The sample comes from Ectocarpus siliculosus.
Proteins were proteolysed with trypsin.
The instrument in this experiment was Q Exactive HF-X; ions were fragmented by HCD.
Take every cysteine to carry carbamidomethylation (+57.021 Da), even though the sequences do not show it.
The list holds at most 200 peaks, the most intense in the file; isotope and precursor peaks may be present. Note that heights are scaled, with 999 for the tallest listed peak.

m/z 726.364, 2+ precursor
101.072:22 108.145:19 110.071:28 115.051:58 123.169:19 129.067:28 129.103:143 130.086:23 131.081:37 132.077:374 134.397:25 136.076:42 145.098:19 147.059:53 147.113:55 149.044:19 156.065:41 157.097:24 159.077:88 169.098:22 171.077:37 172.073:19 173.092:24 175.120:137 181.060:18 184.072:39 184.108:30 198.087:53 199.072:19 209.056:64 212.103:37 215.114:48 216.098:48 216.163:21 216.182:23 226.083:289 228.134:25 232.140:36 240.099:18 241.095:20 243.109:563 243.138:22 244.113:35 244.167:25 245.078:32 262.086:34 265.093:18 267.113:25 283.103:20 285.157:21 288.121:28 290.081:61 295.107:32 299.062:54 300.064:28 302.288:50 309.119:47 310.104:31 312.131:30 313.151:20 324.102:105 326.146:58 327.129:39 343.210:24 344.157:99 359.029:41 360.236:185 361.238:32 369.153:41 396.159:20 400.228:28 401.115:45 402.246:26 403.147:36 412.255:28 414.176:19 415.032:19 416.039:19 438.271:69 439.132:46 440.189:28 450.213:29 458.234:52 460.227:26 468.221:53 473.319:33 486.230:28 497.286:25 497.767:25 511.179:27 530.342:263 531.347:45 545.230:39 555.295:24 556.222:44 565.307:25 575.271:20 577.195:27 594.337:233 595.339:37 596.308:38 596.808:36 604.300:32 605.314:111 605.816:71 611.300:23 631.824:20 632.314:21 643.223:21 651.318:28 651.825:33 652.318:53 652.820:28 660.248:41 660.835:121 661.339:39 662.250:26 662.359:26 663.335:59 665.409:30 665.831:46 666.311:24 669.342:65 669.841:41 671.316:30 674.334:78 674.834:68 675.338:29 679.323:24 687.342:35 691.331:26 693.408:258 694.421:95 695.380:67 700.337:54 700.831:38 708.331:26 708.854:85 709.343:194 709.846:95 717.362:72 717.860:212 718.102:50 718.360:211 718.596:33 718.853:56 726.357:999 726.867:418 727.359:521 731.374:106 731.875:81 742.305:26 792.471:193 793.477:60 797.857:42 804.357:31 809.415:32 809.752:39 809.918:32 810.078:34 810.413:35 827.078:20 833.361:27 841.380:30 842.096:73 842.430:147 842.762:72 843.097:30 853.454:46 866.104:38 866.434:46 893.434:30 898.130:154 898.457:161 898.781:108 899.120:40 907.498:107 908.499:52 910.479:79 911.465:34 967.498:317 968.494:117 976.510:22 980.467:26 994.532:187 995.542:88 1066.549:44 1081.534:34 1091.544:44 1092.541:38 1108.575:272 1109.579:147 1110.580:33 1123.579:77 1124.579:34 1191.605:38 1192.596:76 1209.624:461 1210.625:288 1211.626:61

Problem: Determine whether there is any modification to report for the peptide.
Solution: No, none to report.

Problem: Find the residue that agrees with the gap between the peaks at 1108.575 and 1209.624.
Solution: That is a gap of 101.049, so it matches threonine (T) (residue mass 101.048).

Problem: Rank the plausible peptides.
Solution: NQTNSDVYGIGRK
Confidence: firm
Other possibilities: none

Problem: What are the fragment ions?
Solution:
mz,ion
147.113,y(1)+
360.236,y(3)+
473.319,y(4)+
530.342,y(5)+
693.408,y(6)+
792.471,y(7)+
907.498,y(8)+
994.532,y(9)+
497.767,y(9)++
1108.575,y(10)+
1209.624,y(11)+
605.314,y(11)++
669.342,y(12)++
243.109,b(2)+
344.157,b(3)+
545.230,b(5)+
129.103,y(1)-H2O+
130.086,y(1)-NH3+
343.210,y(3)-NH3+
1091.544,y(10)-NH3+
1191.605,y(11)-H2O+
1192.596,y(11)-NH3+
596.308,y(11)-H2O++
660.835,y(12)-NH3++
226.083,b(2)-NH3+
326.146,b(3)-H2O+
327.129,b(3)-NH3+
440.189,b(4)-H2O+
742.305,b(7)-NH3+
215.114,a(2)+
717.362,parent-H2O++
198.087,int(TN-H2O)
216.098,int(TN)
228.134,int(GIG)
101.072,imm. Q
136.076,imm. Y
244.113,b(2)+ isotope
361.238,y(3)+ isotope
531.347,y(5)+ isotope
596.808,y(11)-H2O++ isotope
605.816,y(11)++ isotope
661.339,y(12)-NH3++ isotope
669.841,y(12)++ isotope
793.477,y(7)+ isotope
908.499,y(8)+ isotope
995.542,y(9)+ isotope
1092.541,y(10)-NH3+ isotope
1109.579,y(10)+ isotope
1110.580,y(10)+ 2nd isotope
1210.625,y(11)+ isotope
1211.626,y(11)+ 2nd isotope

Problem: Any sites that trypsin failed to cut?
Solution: The peptide has 1, after R12.

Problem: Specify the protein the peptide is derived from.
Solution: Small ribosomal subunit protein uS9c (rps9, D1J729), residues 5 to 17.